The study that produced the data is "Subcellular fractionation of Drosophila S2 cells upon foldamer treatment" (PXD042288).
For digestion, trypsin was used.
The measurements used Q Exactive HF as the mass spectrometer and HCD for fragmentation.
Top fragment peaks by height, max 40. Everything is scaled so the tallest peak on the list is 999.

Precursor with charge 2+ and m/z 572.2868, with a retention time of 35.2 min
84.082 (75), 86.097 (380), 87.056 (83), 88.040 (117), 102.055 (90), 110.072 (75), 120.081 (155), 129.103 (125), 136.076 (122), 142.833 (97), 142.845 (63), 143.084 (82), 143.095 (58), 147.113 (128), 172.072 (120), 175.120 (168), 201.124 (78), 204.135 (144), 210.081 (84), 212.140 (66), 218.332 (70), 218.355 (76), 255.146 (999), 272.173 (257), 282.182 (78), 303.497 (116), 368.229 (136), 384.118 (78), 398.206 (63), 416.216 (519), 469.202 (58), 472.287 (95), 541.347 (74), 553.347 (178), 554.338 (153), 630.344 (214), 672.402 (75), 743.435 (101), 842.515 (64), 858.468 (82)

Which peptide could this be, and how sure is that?
1) NGNDITLPDGK, almost certain, 99%

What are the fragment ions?
147.11	y1+
204.14	y2+
416.22	y4+
630.34	y6+
743.44	y7+
858.47	y8+
172.07	b2+
129.10	y1-H2O+
398.21	y4-H2O+
384.12	b4-NH3+
87.06	a1+
84.08	immonium K-NH3
86.10	immonium L/I
88.04	immonium D

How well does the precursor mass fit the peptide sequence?
Theory gives m/z 572.2857; the error is then +2.0 ppm.

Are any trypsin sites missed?
None were missed.

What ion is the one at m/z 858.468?
That's y8+ at m/z 858.468, in other words the last 8 residues (DITLPDGK), charge 1+.